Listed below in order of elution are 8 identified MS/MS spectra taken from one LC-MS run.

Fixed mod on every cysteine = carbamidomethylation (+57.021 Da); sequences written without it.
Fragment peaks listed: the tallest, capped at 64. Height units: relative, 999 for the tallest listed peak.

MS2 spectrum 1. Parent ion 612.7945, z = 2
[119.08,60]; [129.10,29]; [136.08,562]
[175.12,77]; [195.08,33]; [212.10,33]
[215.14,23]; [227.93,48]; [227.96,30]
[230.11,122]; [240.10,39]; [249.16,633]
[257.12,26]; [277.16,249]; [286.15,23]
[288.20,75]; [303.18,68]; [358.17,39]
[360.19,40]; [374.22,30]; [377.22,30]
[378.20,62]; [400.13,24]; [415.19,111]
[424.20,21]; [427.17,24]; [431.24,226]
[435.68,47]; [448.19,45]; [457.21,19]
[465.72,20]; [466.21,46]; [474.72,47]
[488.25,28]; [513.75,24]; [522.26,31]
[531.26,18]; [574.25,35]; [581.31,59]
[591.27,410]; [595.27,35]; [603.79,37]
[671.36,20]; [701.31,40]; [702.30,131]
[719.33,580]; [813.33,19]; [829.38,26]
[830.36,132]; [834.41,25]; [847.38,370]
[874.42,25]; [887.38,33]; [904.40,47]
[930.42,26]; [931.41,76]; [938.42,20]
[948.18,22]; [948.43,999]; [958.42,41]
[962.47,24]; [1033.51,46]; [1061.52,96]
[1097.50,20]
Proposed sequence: YLTQQCGAQR
Confidence: near certain
PTMs: only the fixed ones | Calculated mass: 1223.5717 Da
Annotated peaks: Y immonium at 136.08 | y(1) at 175.12 | int TQ-H2O at 212.10 | int LT at 215.14 | int TQ at 230.11 | a(2) at 249.16 | int QQ at 257.12 | b(2) at 277.16 | y(2)-NH3 at 286.15 | y(2) at 303.18 | int TQQ at 358.17 | b(3)-H2O at 360.19 | y(3) at 374.22 | b(3) at 378.20 | y(7)^2 at 424.20 | y(4) at 431.24 | y(8)-H2O^2 at 465.72 | y(8)-NH3^2 at 466.21 | y(8)^2 at 474.72 | b(4)-H2O at 488.25 | y(9)-H2O^2 at 522.26 | y(9)^2 at 531.26 | y(5)-NH3 at 574.25 | y(5) at 591.27 | parent-H2O^2 at 603.79 | y(6)-NH3 at 702.30 | y(6) at 719.33 | y(7)-NH3 at 830.36 | y(7) at 847.38 | b(8)-H2O at 904.40 | y(8)-H2O at 930.42 | y(8)-NH3 at 931.41 | y(8) at 948.43 | y(9) at 1061.52

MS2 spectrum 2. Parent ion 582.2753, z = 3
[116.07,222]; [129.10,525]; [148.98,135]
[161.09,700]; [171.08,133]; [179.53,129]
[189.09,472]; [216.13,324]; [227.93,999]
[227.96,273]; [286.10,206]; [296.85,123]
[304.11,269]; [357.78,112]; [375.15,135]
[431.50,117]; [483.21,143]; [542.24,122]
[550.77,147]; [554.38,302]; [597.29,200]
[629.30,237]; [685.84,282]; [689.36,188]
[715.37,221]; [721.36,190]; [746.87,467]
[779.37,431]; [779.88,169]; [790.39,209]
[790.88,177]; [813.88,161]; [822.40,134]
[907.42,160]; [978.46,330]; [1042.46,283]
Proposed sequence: TSDALSKAQSDVM(ox)TM(ox)K
Confidence: very likely
PTMs: oxidation on M13 and oxidation on M15 | Calculated mass: 1743.8019 Da
Annotated peaks: y(1)-H2O at 129.10 | a(2) at 161.09 | b(2)-H2O at 171.08 | b(2) at 189.09 | b(3)-H2O at 286.10 | b(3) at 304.11 | b(4) at 375.15 | y(4) at 542.24 | y(11)-CH4SO^2 at 597.29 | y(11)^2 at 629.30 | y(12)^2 at 685.84 | y(13)^2 at 721.36 | y(7)-CH4SO at 779.37 | y(15)-NH3^2 at 813.88 | y(8)-CH4SO at 907.42 | y(9)-CH4SO at 978.46 | y(9) at 1042.46

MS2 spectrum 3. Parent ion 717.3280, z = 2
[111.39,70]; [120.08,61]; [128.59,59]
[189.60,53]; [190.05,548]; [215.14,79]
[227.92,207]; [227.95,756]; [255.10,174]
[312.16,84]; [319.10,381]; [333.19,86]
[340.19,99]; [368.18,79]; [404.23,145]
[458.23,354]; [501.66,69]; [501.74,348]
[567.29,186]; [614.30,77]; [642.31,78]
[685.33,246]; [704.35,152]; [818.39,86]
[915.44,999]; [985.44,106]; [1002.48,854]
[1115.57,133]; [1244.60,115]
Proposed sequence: (ac)-M(ox)EISPNHYAASR
Confidence: near certain
PTMs: acetylation on the N-terminus and oxidation on M1 | Calculated mass: 1432.6405 Da
Annotated peaks: b(1) at 190.05 | b(2)-CH4SO at 255.10 | b(2) at 319.10 | y(3) at 333.19 | y(4) at 404.23 | y(8)^2 at 458.23 | y(9)^2 at 501.74 | y(5) at 567.29 | y(11)-NH3^2 at 614.30 | parent-CH4SO^2 at 685.33 | y(6) at 704.35 | y(7) at 818.39 | y(8) at 915.44 | y(9)-NH3 at 985.44 | y(9) at 1002.48 | y(10) at 1115.57 | y(11) at 1244.60

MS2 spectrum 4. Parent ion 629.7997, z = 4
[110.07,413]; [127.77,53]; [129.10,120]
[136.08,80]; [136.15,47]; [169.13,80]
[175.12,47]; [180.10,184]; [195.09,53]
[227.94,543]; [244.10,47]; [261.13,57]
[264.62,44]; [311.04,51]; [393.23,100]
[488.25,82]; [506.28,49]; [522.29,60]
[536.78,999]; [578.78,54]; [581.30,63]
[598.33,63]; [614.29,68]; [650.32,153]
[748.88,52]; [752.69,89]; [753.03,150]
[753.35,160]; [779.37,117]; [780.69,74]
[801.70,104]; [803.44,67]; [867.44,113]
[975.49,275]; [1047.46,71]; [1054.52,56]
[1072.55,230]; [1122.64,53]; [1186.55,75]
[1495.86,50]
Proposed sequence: LM(ox)ENMRNDISSHPPVEGSYAPR
Confidence: very likely
PTMs: oxidation on M2 | Calculated mass: 2515.1584 Da
Annotated peaks: H immonium at 110.07 | Y immonium at 136.08 | y(1) at 175.12 | b(2) at 261.13 | y(9)^2 at 488.25 | y(4) at 506.28 | y(10)^2 at 536.78 | y(6) at 650.32 | y(14)^2 at 748.88 | y(20)^3 at 752.69 | y(7) at 779.37 | y(21)^3 at 801.70 | y(9) at 975.49 | y(10)-H2O at 1054.52 | y(10) at 1072.55

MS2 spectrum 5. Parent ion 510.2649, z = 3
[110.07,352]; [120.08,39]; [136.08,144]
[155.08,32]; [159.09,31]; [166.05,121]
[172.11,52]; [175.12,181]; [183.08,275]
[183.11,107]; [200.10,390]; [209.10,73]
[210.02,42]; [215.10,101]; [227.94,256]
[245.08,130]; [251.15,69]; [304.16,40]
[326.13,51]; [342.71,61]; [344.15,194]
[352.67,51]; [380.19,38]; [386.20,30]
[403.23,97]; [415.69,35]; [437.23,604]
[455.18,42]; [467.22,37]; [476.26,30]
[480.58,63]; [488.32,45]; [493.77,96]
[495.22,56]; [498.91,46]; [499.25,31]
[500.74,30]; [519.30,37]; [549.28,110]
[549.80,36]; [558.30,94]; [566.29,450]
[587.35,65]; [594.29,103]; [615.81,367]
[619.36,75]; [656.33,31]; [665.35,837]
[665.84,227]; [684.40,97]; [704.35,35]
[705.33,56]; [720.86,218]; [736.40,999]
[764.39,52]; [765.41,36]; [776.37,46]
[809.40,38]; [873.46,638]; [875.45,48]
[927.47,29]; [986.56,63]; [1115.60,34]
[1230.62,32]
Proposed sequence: AQVDELHAVYVER
Confidence: near certain
PTMs: none | Calculated mass: 1527.7682 Da
Annotated peaks: H immonium at 110.07 | Y immonium at 136.08 | a(2) at 172.11 | y(1) at 175.12 | b(2)-NH3 at 183.08 | b(2) at 200.10 | int HA at 209.10 | int VD at 215.10 | int DE at 245.08 | int LH at 251.15 | y(2) at 304.16 | int VDE at 344.15 | int ELH at 380.19 | y(3)-NH3 at 386.20 | y(3) at 403.23 | y(7)^2 at 437.23 | y(8)^2 at 493.77 | int DELH at 495.22 | y(9)^2 at 558.30 | y(4) at 566.29 | y(10)^2 at 615.81 | b(6) at 656.33 | y(12)-NH3^2 at 720.86 | y(6) at 736.40 | y(7) at 873.46 | y(10) at 1230.62

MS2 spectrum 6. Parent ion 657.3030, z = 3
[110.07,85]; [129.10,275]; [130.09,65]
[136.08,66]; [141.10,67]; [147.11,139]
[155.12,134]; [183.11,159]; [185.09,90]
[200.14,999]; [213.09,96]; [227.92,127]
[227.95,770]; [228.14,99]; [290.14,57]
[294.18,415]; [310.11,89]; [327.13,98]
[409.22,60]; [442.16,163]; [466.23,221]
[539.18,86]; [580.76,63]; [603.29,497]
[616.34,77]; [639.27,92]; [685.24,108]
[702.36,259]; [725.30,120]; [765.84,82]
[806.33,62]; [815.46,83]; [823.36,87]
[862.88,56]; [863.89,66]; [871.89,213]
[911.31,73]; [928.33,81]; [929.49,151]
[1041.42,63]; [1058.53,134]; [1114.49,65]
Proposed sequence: NLPDNDNEENLVHGDFK
Confidence: near certain
PTMs: none | Calculated mass: 1968.8813 Da
Annotated peaks: H immonium at 110.07 | y(1)-H2O at 129.10 | y(1)-NH3 at 130.09 | y(1) at 147.11 | int PD-CO at 185.09 | a(2) at 200.14 | int PD at 213.09 | b(2) at 228.14 | y(2) at 294.18 | int HGD at 310.11 | int PDN at 327.13 | y(3) at 409.22 | int PDND at 442.16 | y(4) at 466.23 | y(5) at 603.29 | y(6) at 702.36 | y(13)^2 at 765.84 | y(7) at 815.46 | y(14)^2 at 823.36 | y(15)-H2O^2 at 862.88 | y(15)^2 at 871.89 | y(8) at 929.49 | b(9) at 1041.42 | y(9) at 1058.53

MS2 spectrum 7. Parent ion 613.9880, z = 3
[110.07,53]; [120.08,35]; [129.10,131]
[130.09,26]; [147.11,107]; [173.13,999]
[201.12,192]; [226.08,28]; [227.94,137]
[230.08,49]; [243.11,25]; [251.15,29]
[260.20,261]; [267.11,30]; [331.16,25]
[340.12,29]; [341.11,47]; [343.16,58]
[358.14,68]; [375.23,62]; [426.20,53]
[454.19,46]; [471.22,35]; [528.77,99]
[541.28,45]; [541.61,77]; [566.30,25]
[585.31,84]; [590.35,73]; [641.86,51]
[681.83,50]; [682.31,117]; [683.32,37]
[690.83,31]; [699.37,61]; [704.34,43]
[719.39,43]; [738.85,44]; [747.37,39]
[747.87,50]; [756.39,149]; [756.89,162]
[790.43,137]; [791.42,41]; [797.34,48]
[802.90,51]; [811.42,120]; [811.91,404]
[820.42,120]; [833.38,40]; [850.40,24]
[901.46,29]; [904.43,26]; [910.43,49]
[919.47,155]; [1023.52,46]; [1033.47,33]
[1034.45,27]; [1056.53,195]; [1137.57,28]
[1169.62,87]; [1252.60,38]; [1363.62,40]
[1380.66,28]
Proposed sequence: SLQNDILHEAESKDLK
Confidence: near certain
PTMs: none | Calculated mass: 1838.9374 Da
Annotated peaks: H immonium at 110.07 | y(1)-H2O at 129.10 | y(1)-NH3 at 130.09 | y(1) at 147.11 | a(2) at 173.13 | b(2) at 201.12 | int ND at 230.08 | int QN at 243.11 | int LH at 251.15 | y(2) at 260.20 | int HE at 267.11 | int SKD at 331.16 | int NDI at 343.16 | int QND at 358.14 | y(3) at 375.23 | b(4)-NH3 at 426.20 | int LQND at 471.22 | y(9)^2 at 528.77 | y(10)^2 at 585.31 | y(5) at 590.35 | y(11)^2 at 641.86 | y(12)^2 at 699.37 | y(6) at 719.39 | y(13)-NH3^2 at 747.87 | y(13)^2 at 756.39 | y(13)^2 iso1 at 756.89 | y(7) at 790.43 | y(14)-H2O^2 at 811.42 | y(14)-NH3^2 at 811.91 | y(14)^2 at 820.42 | y(8)-H2O at 901.46 | y(8) at 919.47 | y(9) at 1056.53 | y(10) at 1169.62

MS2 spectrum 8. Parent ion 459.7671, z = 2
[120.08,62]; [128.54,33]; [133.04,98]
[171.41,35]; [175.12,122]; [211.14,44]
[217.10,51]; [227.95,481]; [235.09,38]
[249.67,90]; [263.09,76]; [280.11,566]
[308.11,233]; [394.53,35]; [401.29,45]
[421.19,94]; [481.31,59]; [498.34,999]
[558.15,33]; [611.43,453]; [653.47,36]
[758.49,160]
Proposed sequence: CFLPLLR
Confidence: near certain
PTMs: only the fixed ones | Calculated mass: 917.5157 Da
Annotated peaks: F immonium at 120.08 | a(1) at 133.04 | y(1) at 175.12 | int LP at 211.14 | y(4)^2 at 249.67 | a(2) at 280.11 | b(2) at 308.11 | y(3) at 401.29 | b(3) at 421.19 | y(4)-NH3 at 481.31 | y(4) at 498.34 | y(5) at 611.43 | y(6) at 758.49

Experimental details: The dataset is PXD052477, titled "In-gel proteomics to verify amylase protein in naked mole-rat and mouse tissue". The study covers Mus musculus and Heterocephalus glaber. The study asks how naked mole-rat hearts handle glycogen under anoxia and whether amylase protein is present in naked mole-rat and mouse organs. Heart, liver and brain homogenates from both species were separated by SDS-PAGE, and bands in the expected amylase size ranges were excised and analysed by proteomics to verify amylase. Sample conditions: extract: in-gel tryptic digest. Cleaved with trypsin. MS instrument: Orbitrap Exploris 480 | fragmentation: HCD.